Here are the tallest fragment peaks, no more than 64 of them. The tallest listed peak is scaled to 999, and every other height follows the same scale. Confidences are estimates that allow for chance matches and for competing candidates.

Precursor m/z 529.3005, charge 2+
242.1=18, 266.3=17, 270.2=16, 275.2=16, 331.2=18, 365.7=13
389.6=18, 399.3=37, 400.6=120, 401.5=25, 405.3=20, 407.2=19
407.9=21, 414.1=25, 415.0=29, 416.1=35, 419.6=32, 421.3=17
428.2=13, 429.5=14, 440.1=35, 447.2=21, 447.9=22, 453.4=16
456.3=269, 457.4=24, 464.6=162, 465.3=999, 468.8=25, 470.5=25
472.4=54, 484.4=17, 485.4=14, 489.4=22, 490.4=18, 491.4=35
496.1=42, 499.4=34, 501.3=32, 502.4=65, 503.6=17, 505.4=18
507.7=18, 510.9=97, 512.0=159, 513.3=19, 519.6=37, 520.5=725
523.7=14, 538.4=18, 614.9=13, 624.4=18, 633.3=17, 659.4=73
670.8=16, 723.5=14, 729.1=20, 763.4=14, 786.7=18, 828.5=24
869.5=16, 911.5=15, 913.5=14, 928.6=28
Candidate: EIRPVC(+57.02)RK [95%]
Error: +0.2 ppm | Matched intensity: 26% | Backbone bonds with an ion: 2 of 7
Fragment ions: 399.3 -> b3, 464.6 -> y7++, 520.5 -> precursor-H2O++, 659.4 -> y5, 928.6 -> y7

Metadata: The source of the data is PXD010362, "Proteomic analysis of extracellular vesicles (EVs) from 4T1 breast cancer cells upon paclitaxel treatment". The analysed material came from Mus musculus. Sample details: strain: 4T1; material: extracellular vesicles; treatment: paclitaxel; time: 72 h; medium: EV-depleted medium with 5% FBS. The measurements were made on LTQ Orbitrap Elite. MS2 resolution: low (0.5 m/z tolerance).